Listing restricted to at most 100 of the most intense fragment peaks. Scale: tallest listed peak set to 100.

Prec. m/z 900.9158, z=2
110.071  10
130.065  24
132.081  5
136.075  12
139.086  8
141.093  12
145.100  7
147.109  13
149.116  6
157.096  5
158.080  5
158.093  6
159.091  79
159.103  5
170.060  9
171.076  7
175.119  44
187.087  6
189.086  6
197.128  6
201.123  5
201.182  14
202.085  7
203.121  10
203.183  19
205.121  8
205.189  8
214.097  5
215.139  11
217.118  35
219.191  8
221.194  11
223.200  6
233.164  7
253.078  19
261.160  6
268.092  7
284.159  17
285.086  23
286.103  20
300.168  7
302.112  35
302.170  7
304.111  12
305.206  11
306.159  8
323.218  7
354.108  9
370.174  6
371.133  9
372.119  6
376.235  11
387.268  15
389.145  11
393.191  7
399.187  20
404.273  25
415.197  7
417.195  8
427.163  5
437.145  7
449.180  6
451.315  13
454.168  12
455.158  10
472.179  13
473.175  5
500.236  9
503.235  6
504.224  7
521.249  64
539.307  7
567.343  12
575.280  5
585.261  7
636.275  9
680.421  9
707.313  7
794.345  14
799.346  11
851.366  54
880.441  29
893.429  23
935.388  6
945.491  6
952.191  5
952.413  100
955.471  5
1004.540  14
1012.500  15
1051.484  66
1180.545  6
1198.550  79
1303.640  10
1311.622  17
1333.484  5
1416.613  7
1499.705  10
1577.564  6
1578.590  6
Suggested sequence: WDSTLFVTGSADQSMR [very high]
Formula: C77H117N21O27S | Theoretical neutral mass: 1799.8148 Da | Bonds covered: 14 of 15 | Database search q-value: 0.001 | Neutral mass: 1799.817 Da
Ions assigned: y1 175.12, y2 306.16, y3 393.19, y4 521.25, y5 636.28, y6 707.31, y7 794.35, y8 851.37, y9 952.41, y10 1051.48, y11 1198.55, y12 1311.62, y14 1499.71, b2 302.11, b3 389.15, y1-NH3 158.09, y4-H2O 503.24, y4-NH3 504.22, y9-NH3 935.39, y11-H2O 1180.55, b3-H2O 371.13, b4-H2O 472.18, b5-H2O 585.26, internal ST-H2O 171.08, internal ST 189.09, internal TL-H2O 197.13, internal VT 201.12, internal TL 215.14, internal LF-CO 233.16, internal LF 261.16, internal STL-H2O 284.16, internal DST-H2O 286.10, internal STL 302.17, internal DST 304.11, internal DSTL 417.20, imm(W) 159.09

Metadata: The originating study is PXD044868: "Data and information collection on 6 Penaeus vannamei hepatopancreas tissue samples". Sample from Penaeus vannamei. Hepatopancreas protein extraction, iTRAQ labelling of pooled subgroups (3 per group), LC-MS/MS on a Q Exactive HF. Peptides were generated by digestion with trypsin. Instrument used: Q Exactive HF.